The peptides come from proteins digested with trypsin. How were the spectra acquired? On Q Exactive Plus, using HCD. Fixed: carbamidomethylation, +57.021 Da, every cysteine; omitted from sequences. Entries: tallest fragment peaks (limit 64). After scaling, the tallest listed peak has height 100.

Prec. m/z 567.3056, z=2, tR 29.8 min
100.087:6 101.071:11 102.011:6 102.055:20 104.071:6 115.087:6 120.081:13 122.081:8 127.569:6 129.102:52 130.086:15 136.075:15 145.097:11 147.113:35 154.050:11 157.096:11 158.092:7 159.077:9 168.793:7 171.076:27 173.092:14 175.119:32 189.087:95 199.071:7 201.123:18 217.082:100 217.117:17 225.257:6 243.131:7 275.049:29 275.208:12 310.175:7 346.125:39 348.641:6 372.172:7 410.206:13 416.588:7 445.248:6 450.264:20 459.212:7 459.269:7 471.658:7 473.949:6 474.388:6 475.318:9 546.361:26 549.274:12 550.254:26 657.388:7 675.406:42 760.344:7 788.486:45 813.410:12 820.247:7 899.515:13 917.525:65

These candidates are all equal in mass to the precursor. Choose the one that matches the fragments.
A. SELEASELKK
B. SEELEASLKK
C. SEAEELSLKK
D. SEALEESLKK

B

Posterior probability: 99%
Peak annotations: 102.055 is imm(E); 129.102 is y1-H2O; 130.086 is y1-NH3; 147.113 is y1; 159.077 is internal-AS; 189.087 is a2; 199.071 is b2-H2O; 201.123 is internal-SL; 217.082 is b2; 275.208 is y2; 346.125 is b3; 450.264 is y8-H2O^2; 459.212 is b4; 459.269 is y8^2; 475.318 is y4; 546.361 is y5; 657.388 is y6-H2O; 675.406 is y6; 788.486 is y7; 899.515 is y8-H2O; 917.525 is y8